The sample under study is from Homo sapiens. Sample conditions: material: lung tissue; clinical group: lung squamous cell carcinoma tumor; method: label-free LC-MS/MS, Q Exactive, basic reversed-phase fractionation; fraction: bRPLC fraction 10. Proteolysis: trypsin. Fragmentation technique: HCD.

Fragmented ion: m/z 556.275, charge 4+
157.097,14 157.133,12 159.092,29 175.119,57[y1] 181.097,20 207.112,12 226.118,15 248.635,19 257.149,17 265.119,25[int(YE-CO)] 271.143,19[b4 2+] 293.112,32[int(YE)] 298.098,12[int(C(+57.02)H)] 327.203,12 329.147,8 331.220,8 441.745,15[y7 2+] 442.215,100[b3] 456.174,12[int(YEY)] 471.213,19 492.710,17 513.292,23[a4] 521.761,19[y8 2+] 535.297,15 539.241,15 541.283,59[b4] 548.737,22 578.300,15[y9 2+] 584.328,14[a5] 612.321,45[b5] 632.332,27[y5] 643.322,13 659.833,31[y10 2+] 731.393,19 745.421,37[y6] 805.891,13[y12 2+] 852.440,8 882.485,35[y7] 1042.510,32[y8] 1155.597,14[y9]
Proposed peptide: (+43.01)-RQNVAYEYLC(+57.02)HLEEAKR, probability 0.99
Molecular formula: C95H148N30O30S | Calculated mass: 2221.0698 Da | Matched intensity: 69% | Cleavages seen: 10 of 16 | From protein: Ras GTPase-activating-like protein IQGAP1 (IQGAP1, P46940) | Species: Homo sapiens | Residues whose order the peaks leave open: R1-N3, Y6-E7, E13-K16